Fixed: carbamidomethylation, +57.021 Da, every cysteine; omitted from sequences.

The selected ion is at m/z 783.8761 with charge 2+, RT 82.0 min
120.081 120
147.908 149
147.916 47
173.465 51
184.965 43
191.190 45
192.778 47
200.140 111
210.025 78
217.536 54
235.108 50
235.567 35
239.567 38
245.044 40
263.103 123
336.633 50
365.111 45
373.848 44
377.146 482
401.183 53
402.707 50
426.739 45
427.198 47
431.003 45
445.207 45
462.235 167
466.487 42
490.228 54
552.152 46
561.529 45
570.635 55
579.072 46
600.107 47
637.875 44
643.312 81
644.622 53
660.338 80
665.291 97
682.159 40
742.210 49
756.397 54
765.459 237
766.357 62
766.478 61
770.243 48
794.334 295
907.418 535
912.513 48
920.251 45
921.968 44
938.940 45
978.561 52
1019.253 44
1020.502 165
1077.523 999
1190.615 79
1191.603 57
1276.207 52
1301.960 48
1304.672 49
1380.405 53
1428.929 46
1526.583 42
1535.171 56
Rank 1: FDNIGILEW[Dioxidation]NADK
P(correct): 85%
Other candidates: none of these (15%)
PTMs: dioxidation on W9; Monoisotopic mass: 1565.7362 Da; Matched intensity: 56%; Backbone bonds with an ion: 7 of 12; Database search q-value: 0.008; From protein: Conserved domain protein (cbdbA1368, A0A916NZY3); Location: 59-71; Protein's organism: Dehalococcoides mccartyi; Precursor neutral mass: 1565.738 Da; Residues whose order the peaks leave open: F1-D2, W9-K13
Assignments:
120.081 120 imm(F)
147.908 149 unassigned
147.916 47 unassigned
173.465 51 unassigned
184.965 43 unassigned
191.190 45 unassigned
192.778 47 unassigned
200.140 111 unassigned
210.025 78 unassigned
217.536 54 unassigned
235.108 50 a2
235.567 35 unassigned
239.567 38 unassigned
245.044 40 unassigned
263.103 123 b2
336.633 50 unassigned
365.111 45 unassigned
373.848 44 unassigned
377.146 482 b3
401.183 53 unassigned
402.707 50 unassigned
426.739 45 unassigned
427.198 47 unassigned
431.003 45 unassigned
445.207 45 y7-H2O++
462.235 167 a4
466.487 42 unassigned
490.228 54 b4
552.152 46 unassigned
561.529 45 unassigned
570.635 55 unassigned
579.072 46 unassigned
600.107 47 unassigned
637.875 44 unassigned
643.312 81 b6-NH3
644.622 53 unassigned
660.338 80 b6
665.291 97 y5
682.159 40 unassigned
742.210 49 unassigned
756.397 54 b7-NH3
765.459 237 unassigned
766.357 62 unassigned
766.478 61 unassigned
770.243 48 unassigned
794.334 295 y6
907.418 535 y7
912.513 48 unassigned
920.251 45 unassigned
921.968 44 unassigned
938.940 45 unassigned
978.561 52 unassigned
1019.253 44 unassigned
1020.502 165 y8
1077.523 999 y9
1190.615 79 y10
1191.603 57 unassigned
1276.207 52 unassigned
1301.960 48 unassigned
1304.672 49 unassigned
1380.405 53 unassigned
1428.929 46 unassigned
1526.583 42 unassigned
1535.171 56 unassigned

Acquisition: The sample comes from Dehalococcoides mccartyi CBDB1. Conditions of this sample: strain: CBDB1; material: cells; medium: carbonate-buffered synthetic medium with acetate, hydrogen and 1,2,3-trichlorobenzene. The digesting enzyme was trypsin.